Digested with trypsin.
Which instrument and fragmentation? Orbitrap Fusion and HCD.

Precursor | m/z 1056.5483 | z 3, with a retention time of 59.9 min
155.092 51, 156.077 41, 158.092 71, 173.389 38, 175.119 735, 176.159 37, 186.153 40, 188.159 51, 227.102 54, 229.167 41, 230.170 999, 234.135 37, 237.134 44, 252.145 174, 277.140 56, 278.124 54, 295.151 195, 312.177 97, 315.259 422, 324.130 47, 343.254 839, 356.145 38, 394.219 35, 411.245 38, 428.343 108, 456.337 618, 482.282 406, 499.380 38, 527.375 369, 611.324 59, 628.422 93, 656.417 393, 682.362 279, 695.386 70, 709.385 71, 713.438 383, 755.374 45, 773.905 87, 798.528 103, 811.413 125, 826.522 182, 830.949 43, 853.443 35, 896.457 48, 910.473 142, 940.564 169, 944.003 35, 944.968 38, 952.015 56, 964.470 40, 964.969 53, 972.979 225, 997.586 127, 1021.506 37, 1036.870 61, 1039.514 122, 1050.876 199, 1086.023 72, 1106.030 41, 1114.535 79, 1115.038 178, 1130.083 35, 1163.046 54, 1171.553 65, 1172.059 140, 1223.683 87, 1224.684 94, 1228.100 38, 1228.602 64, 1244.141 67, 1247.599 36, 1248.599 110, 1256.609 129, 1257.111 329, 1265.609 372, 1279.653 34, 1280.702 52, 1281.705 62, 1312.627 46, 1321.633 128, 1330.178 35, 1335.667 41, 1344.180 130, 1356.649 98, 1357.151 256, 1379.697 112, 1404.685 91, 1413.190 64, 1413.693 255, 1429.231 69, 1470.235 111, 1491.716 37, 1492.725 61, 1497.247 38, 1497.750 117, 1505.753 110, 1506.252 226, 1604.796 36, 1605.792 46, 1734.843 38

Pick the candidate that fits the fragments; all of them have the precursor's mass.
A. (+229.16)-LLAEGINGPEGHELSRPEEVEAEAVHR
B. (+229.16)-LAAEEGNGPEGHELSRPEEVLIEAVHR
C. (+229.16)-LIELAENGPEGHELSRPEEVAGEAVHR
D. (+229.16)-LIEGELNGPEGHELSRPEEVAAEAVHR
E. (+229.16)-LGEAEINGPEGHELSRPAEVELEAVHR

A. Per candidate, the matched b and y ions number 31 for A, 8 for B, 10 for C, 13 for D and 9 for E.

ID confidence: 99%
What each peak is: 158.092 is y1-NH3, 175.119 is y1, 227.102 is internal-PE, 230.170 is whole tag, 237.134 is internal-VH, 295.151 is y2-NH3, 312.177 is y2, 315.259 is a1, 324.130 is internal-EGH, 343.254 is b1, 356.145 is internal-PEE, 394.219 is y3-NH3, 411.245 is y3, 428.343 is a2, 456.337 is b2, 482.282 is y4, 499.380 is a3, 527.375 is b3, 611.324 is y5, 628.422 is a4, 656.417 is b4, 682.362 is y6, 709.385 is b12++, 713.438 is b5, 773.905 is b13++, 798.528 is a6, 826.522 is b6, 910.473 is y8, 940.564 is b7, 952.015 is b16++, 964.470 is y17-NH3++, 964.969 is y17-NH3++ isotope, 972.979 is y17++, 997.586 is b8, 1021.506 is y9-H2O, 1039.514 is y9, 1050.876 is p-NH3+++, 1086.023 is y19++, 1106.030 is y20-NH3++, 1114.535 is y20++, 1115.038 is y20++ isotope, 1163.046 is y21-NH3++, 1171.553 is y21++, 1172.059 is y21++ isotope, 1223.683 is b10, 1224.684 is b10 isotope, 1228.100 is y22++, 1228.602 is y22++ isotope, 1247.599 is y11-H2O, 1256.609 is y23++, 1257.111 is y23++ isotope, 1265.609 is y11, 1280.702 is b11, 1281.705 is b11 isotope, 1312.627 is y24-NH3++, 1356.649 is y25++, 1357.151 is y25++ isotope, 1404.685 is y12-NH3, 1413.190 is y26++, 1491.716 is y13-NH3, 1492.725 is y13-NH3 isotope, 1497.247 is b26++, 1497.750 is b26++ isotope, 1604.796 is y14-NH3, 1605.792 is y14-NH3 isotope